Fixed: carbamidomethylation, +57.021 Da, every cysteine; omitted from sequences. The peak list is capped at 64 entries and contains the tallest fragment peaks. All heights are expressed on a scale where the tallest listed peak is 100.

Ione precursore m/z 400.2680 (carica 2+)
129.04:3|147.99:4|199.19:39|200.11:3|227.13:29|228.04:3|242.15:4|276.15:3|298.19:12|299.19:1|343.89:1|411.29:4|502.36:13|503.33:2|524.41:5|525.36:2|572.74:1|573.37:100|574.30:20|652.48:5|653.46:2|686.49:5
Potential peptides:
1. LLAIIKE	99%
Chemical formula: C38H70N8O10; Error: -0.1 ppm; Cleavages seen: 6 of 6; Protein match: 10 kDa heat shock protein, mitochondrial (hsp10, O59804); Taxon: Schizosaccharomyces pombe; Observed mass: 798.521 Da
Fragment annotation: 147.99: y1, 199.19: a2, 227.13: b2, 276.15: y2, 298.19: b3, 411.29: b4, 502.36: y4, 503.33: y4 isotope, 524.41: b5, 525.36: b5 isotope, 573.37: y5, 574.30: y5 isotope, 652.48: b6, 653.46: b6 isotope, 686.49: y6

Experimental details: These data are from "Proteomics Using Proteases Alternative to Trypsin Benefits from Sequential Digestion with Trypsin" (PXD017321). Sample: Schizosaccharomyces pombe OY26. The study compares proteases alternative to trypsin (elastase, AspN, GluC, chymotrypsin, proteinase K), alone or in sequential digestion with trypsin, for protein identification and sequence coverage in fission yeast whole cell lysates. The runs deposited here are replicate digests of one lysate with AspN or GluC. The sample: strain: oy26; material: whole cell lysate; extract: in-gel digest with GluC. The digesting enzyme was Glu-C. Acquisition details: instrument LTQ Orbitrap Elite, fragmentation CID. The fragment scans are low resolution (about ±0.5 m/z).